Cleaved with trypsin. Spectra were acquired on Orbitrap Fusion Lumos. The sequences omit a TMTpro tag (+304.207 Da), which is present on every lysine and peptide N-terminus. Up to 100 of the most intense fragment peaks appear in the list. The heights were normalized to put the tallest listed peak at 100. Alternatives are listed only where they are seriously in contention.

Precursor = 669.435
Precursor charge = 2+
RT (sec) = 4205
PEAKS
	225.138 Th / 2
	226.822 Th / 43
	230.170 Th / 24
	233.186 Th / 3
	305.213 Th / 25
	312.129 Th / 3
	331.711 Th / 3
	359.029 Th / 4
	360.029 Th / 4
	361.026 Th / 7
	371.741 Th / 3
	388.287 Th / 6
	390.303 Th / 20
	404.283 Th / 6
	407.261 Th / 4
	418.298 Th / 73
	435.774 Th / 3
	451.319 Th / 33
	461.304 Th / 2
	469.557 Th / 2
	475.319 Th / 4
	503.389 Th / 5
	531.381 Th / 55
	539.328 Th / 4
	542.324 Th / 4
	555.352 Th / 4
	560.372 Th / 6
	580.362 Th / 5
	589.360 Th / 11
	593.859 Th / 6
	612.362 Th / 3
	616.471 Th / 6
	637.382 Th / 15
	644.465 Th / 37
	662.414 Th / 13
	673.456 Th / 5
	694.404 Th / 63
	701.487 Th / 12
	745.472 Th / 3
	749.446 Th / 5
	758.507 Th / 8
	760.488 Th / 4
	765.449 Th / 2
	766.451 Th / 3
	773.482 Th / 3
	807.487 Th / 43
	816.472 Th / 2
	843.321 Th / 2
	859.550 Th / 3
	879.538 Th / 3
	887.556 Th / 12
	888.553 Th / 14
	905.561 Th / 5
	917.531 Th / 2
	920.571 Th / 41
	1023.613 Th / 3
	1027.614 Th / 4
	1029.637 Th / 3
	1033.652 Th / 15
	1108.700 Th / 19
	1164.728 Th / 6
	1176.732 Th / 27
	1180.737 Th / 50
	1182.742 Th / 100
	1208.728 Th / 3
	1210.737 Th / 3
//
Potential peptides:
- LLLGGEK (prob. 0.99)
Modified residues: only the fixed ones | Elemental formula: C49[13C]14H110N10[15N]4O16 | Intensity explained: 50% | Cleavages seen: 6 of 6 | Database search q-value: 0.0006 | Precursor neutral mass: 1336.855 Da | Residues whose order the peaks leave open: none
Peak identities: cleaved tag at 305.213, a1 at 390.303, b1 at 418.298, y1 at 451.319, a2 at 503.389, b2 at 531.381, y2 at 580.362, a3 at 616.471, y3 at 637.382, b3 at 644.465, y4 at 694.404, b4 at 701.487, b5 at 758.507, y5 at 807.487, a6 at 859.550, b6 at 887.556, y6 at 920.571